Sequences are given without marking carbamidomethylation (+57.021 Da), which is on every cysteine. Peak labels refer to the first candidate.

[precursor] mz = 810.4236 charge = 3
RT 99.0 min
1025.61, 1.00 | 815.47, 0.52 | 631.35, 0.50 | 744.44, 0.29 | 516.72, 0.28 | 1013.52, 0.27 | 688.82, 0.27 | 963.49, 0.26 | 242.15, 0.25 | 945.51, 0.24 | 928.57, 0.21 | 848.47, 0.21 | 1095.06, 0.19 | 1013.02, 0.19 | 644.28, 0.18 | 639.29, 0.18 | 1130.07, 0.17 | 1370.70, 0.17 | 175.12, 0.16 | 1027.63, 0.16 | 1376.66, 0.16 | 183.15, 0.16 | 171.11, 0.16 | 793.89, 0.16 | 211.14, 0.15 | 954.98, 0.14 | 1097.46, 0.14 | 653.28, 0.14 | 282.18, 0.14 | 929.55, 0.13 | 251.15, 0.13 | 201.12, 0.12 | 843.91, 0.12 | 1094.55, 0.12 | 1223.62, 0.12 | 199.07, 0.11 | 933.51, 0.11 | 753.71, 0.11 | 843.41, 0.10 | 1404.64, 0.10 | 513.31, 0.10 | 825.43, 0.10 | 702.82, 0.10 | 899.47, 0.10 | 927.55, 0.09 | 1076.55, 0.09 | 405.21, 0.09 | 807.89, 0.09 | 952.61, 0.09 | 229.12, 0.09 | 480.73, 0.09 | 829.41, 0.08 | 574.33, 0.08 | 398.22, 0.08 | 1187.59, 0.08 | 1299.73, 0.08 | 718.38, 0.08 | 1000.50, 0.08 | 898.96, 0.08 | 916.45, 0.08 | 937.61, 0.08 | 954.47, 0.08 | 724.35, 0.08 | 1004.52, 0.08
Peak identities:
y1 +R	175.12
y5	574.33
y6 +G	631.35
y7 +I	744.44
y8 +A	815.47
y9 +L	928.57
y10 +P	1025.61
y10^2	513.31
y16^2	825.43
y17^2 +F	898.96
y18^2 +E	963.49
y19^2 +V	1013.02
y20^2 +Y	1094.55
y21^2 +A	1130.07
y21^3	753.71
b2 +GI	171.11
b3 +A	242.15
b4 +Y	405.21
b13	1404.64
y18-H2O^2	954.47
y18-NH3^2	954.98
y19-NH3^2	1004.52
a13	1376.66
internal PL-CO	183.15
internal VE-CO	201.12
internal PL	211.14
internal VE	229.12
internal PLA	282.18
y19^2 iso1	1013.52
y20^2 iso1	1095.06
Assignment: GIAYVEFVDVSSVPLAIGLTGQR with a potassium ion in place of a proton (+37.956 Da) (unlocalised), good
From protein: RNA-binding protein 39 (RBM39, Q14498); Species: Homo sapiens

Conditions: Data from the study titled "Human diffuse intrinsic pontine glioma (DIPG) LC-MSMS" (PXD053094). Species of origin: Homo sapiens. The study examines how H3.3K27M oncohistones drive CREB5/ID1 expression to sustain stem-like states in diffuse intrinsic pontine glioma cells, and how CREB5 cooperates with BRG1. Flag-tag immunoprecipitation coupled with mass spectrometry was used to identify interaction partners of a Flag-tagged bait, compared with an empty-vector control. Sample details: material: anti-Flag immunoprecipitate from whole-cell lysate; extract: Flag affinity pull-down, SDS-PAGE gel bands. Digested with trypsin. For these measurements the instrument was Q Exactive HF and fragmentation was done by HCD.